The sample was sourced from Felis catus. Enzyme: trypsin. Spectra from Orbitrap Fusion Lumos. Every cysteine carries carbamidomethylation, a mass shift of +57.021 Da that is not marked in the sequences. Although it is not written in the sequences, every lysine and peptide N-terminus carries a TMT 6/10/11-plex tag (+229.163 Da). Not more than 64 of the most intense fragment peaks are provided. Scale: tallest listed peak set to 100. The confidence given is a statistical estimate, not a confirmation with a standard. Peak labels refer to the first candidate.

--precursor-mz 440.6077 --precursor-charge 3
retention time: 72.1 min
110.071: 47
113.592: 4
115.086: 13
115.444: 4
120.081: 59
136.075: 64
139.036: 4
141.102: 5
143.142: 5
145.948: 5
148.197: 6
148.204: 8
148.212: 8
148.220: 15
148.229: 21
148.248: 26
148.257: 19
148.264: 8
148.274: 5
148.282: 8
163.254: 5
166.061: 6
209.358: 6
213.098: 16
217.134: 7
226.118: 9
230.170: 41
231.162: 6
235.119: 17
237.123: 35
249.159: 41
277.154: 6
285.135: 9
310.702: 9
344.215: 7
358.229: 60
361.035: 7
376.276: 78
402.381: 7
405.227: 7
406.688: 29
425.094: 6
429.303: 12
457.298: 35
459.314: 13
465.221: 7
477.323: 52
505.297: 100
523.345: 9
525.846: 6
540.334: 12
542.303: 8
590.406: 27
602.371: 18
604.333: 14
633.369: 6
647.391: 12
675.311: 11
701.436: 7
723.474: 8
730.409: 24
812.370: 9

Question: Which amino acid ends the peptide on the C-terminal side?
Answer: Lysine [K].

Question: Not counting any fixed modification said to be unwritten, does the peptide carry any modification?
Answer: No.

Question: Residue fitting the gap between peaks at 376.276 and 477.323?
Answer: They sit 101.047 apart, and that matches threonine (T) (residue mass 101.048).

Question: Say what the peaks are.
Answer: y1 +K at 376.276; y2 +T at 477.323; y3 +L at 590.406; b1 +Q at 358.229; b2 +F at 505.297; b4 +PQ at 730.409; y2-H2O at 459.314; y4-NH3 at 701.436; imm. F at 120.081; tag ion at 230.170

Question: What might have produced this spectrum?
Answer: {"QFPQLTK": 0.95}

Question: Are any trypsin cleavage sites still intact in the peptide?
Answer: No missed cleavages.

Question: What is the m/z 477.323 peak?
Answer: The peak at m/z 477.323 is the ion y2, which here means the last 2 residues (TK), charge 1+.

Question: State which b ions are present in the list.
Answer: b1, b2 and b4.

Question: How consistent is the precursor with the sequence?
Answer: The mass error is -0.1 ppm, as the calculated m/z is 440.6078.